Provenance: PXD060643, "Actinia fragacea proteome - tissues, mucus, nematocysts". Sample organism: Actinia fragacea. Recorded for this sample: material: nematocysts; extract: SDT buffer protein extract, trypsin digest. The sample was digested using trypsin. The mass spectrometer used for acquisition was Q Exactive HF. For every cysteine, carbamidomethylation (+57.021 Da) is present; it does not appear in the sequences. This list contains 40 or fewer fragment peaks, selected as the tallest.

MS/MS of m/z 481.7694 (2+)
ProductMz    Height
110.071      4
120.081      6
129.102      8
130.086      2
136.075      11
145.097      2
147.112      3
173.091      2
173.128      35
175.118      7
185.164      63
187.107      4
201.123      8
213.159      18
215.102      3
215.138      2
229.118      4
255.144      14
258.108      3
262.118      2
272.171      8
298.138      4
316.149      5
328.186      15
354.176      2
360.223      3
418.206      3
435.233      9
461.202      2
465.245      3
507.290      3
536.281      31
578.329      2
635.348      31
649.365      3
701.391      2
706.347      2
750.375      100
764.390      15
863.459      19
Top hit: VLDVTYPR (0.99)
PTMs: none
Formula: C44H71N11O13
Mass error: +1.0 ppm
Intensity explained: 85%
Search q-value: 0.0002
Protein: Uncharacterized protein LOC116307243 (LOC116307243, A0A6P8J8A0)
Location: 67-74
Order taken from the database: none
Labelled peaks: 175.12 [y1] | 272.17 [y2] | 435.23 [y3] | 536.28 [y4] | 635.35 [y5] | 750.38 [y6] | 863.46 [y7] | 213.16 [b2] | 328.19 [b3] | 255.14 [y2-NH3] | 418.21 [y3-NH3] | 185.16 [a2] | 173.13 [VT-CO internal] | 187.11 [DV-CO internal] | 201.12 [VT internal] | 215.10 [DV internal] | 229.12 [LD internal] | 298.14 [DVT-H2O internal] | 316.15 [DVT internal] | 136.08 [immonium Y]